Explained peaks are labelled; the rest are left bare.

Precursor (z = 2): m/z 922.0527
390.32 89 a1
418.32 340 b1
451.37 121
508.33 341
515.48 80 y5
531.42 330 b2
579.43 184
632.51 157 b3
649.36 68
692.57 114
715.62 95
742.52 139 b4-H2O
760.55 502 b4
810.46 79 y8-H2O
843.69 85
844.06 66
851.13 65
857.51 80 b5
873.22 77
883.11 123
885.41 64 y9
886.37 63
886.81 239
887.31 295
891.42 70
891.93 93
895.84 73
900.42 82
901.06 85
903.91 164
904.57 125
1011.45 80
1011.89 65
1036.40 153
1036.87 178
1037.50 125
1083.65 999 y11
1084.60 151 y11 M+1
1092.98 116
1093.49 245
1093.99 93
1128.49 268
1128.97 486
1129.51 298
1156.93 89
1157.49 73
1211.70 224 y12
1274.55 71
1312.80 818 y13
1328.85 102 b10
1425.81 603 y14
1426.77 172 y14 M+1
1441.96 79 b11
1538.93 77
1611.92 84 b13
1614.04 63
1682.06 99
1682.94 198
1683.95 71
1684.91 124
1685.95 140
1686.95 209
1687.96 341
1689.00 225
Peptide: (+304.21)-LITQPTGIAEIAVGR, 0.99
Modifications: a TMTpro tag on the N-terminus
Bonds covered: 9 of 14
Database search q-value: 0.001
Organism: Streptomyces formicae
Cleavage: one end was not made by the enzyme
Stretches of unproven order: G7-E10, A12-V13, G14-R15

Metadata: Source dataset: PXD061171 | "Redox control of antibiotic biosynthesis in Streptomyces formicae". Sample source (organism): Streptomyces formicae. Recorded for this sample: material: whole-cell biomass; medium: SFM agar; time: 5 days growth. Protein cleavage by trypsin. Peptides were fragmented with CID and the spectra were recorded on Orbitrap Eclipse. Expect fragment mass errors of up to 0.5 m/z.